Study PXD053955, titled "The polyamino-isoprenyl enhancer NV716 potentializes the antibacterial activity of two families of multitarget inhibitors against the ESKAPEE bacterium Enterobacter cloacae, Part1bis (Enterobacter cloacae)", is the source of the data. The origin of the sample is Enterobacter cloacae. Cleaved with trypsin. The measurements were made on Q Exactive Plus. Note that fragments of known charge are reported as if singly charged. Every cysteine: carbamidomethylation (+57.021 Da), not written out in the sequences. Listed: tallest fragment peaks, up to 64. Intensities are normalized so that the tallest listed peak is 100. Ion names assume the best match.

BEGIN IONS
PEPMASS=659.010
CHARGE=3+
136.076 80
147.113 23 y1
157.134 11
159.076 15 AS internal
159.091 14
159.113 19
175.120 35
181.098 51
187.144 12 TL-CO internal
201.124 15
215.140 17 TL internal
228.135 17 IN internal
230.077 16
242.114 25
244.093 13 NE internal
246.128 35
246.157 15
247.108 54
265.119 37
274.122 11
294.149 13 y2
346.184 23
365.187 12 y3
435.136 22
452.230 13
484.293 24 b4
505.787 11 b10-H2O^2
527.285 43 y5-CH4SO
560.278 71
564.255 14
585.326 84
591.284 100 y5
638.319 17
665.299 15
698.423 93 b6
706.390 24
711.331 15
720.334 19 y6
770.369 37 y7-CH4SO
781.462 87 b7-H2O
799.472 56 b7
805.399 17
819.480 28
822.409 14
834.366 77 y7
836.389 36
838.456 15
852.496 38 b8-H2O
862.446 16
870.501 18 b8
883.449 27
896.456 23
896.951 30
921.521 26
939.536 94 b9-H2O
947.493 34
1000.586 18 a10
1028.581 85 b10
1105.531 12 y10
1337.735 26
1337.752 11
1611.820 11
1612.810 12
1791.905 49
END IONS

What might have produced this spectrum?
RIVDTLTASAINEPEAM[+15.9949]K [very high]